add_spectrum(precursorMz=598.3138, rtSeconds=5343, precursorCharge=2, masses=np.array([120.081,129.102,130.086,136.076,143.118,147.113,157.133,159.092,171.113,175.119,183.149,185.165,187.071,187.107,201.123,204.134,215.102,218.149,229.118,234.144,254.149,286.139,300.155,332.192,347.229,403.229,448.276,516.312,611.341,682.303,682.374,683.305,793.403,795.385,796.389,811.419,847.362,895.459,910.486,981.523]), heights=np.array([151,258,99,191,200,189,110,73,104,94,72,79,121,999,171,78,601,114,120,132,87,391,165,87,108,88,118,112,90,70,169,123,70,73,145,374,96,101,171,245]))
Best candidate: DVAVESFTLSK
Certainty: 65%
Close rivals: DVAVEAYTLSK - 25%
Another sequence also explains some of the peaks.
Ion assignments (best match): y1 at 147.113 | y2 at 234.144 | y3 at 347.229 | y4 at 448.276 | y6 at 682.374 | y7 at 811.419 | y8 at 910.486 | y9 at 981.523 | b2 at 215.102 | b3 at 286.139 | y1-H2O at 129.102 | y1-NH3 at 130.086 | y7-H2O at 793.403 | a2 at 187.107 | internal VA-CO at 143.118 | internal VA at 171.113 | internal LS at 201.123 | internal VE at 229.118 | internal AVE at 300.155 | immonium F at 120.081

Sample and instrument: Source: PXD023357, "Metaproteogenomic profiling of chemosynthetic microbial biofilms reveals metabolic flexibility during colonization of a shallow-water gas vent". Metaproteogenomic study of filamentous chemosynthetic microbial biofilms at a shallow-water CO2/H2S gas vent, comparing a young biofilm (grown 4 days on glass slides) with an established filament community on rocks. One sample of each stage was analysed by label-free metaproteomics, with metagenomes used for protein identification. The sample: organism: microbial mat metagenome (Epsilon- and Gammaproteobacteria); material: filamentous microbial biofilm; setting: shallow-water marine gas vent, about 3 m depth; extract: total protein, Laemmli buffer and urea, in-gel trypsin digest; method: label-free nanoLC-MS/MS, C18, Q Exactive HF, data-dependent acquisition. Protein digestion was performed with trypsin.